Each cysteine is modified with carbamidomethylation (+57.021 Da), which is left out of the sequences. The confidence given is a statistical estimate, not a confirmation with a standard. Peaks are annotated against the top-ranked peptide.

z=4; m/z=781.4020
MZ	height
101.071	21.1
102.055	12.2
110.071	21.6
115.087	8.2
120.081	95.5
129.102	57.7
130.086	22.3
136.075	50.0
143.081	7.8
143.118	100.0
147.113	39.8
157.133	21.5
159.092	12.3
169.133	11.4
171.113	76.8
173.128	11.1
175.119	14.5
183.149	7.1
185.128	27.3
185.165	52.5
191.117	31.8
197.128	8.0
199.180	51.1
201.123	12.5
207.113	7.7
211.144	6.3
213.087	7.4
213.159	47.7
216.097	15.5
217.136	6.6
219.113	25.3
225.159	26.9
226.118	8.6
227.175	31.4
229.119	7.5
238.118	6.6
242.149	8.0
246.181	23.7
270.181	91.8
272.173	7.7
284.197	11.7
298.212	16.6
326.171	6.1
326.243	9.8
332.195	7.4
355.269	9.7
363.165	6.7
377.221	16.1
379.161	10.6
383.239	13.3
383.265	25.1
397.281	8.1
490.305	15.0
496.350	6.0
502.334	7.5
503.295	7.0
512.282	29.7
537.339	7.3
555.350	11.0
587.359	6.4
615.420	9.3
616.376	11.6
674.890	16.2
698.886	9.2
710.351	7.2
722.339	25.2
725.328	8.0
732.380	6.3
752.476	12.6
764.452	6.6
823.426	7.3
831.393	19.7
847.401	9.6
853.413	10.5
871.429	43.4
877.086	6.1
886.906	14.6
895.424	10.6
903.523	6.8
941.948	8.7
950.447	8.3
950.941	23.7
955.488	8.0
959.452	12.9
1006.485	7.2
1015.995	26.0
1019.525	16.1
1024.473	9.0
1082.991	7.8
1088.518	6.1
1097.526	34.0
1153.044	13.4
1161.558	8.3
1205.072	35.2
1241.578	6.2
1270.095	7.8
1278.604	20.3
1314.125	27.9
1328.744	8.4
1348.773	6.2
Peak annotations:
175.119  y1
502.334  y4
615.420  y5
752.476  y6
1328.744  y11
732.380  b7
847.401  b8
1161.558  b11
102.055  imm E
110.071  imm H
120.081  imm F
136.075  imm Y
159.092  imm W
Likeliest peptide: RGFGSLNDKGEGEFWLGNEYLHLLTLR via the M+1 peak 65%

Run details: Digestion was done with trypsin. Tandem mass spectra were obtained on Q Exactive HF-X.